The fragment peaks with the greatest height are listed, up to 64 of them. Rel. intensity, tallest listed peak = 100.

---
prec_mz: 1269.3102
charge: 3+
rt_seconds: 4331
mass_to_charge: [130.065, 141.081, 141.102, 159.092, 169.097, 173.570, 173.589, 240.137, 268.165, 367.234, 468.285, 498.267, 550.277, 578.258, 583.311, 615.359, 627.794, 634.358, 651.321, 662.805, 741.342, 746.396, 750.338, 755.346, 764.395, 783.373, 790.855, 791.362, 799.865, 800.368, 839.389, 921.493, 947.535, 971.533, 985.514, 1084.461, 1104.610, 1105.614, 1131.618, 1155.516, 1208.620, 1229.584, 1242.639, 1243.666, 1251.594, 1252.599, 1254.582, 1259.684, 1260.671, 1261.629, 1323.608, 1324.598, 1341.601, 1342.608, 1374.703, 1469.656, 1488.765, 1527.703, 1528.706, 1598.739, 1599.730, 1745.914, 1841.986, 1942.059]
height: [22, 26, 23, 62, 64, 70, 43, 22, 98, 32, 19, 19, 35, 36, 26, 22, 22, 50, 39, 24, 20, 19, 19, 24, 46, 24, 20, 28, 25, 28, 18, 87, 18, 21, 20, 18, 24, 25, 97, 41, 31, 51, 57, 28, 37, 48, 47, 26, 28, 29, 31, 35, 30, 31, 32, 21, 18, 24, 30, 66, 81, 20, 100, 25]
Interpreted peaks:
y5	634.36
y8 +GQK	947.54
y10 +PS	1131.62
y11 +Q	1259.68
y12 +D	1374.70
y17	1841.99
y17^2	921.49
y21^2	1104.61
b5	550.28
b6 +T	651.32
b7 +I	764.40
b10 +GC(mmts)N	1084.46
b11 +A	1155.52
b11^2	578.26
b12 +V	1254.58
b12^2	627.79
b13 +S	1341.60
b14 +W	1527.70
b15 +A	1598.74
b15^2	799.87
y11-NH3	1242.64
b7-H2O	746.40
b13-H2O	1323.61
b13-NH3	1324.60
b13-NH3^2	662.81
b14-H2O^2	755.35
b15-H2O^2	790.86
b15-NH3^2	791.36
b16-H2O^2	839.39
internal AP-CO	141.10
internal AP	169.10
internal APA	240.14
internal PAV	268.17
internal PAVV	367.23
internal PGSLI	468.29
internal PSGQK	498.27
internal PGSLID	583.31
Imm-W	159.09
b15^2 13C	800.37
b13 13C	1342.61
b14 13C	1528.71
b15 13C	1599.73
Possible identities:
#1 INNAHTIGC(mmts)NAVSWAPAVVPGSLIDQPSGQKPNYIK | fairly high, 90%
Modified residues: methylthio (MMTS) blocking on C9
Calculated mass: 3804.9080 Da
Precursor mass error: +0.2 ppm
Bonds covered: 15 of 35
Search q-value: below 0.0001
From protein: Protein SEC13 homolog (Sec13, Q9D1M0)
Protein's organism: Mus musculus
Observed mass: 3804.909 Da
Order not shown by the fragments: I1-H5, G8-N10, P16-V19, P20-I24, P27-S28, G29-K31, P32-K36

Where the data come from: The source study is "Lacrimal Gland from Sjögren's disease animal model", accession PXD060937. In terms of species, the sample is from Mus musculus. Experimental condition: material: lacrimal gland; strain: NOR/LtJ (NOD-derived); health: Sjögren's disease model (dry eye); time: 38 weeks of age; extract: urea lysate, S-Trap tryptic digest. The digest was prepared with trypsin. The spectra come from Orbitrap Fusion ETD, and fragmentation was by HCD.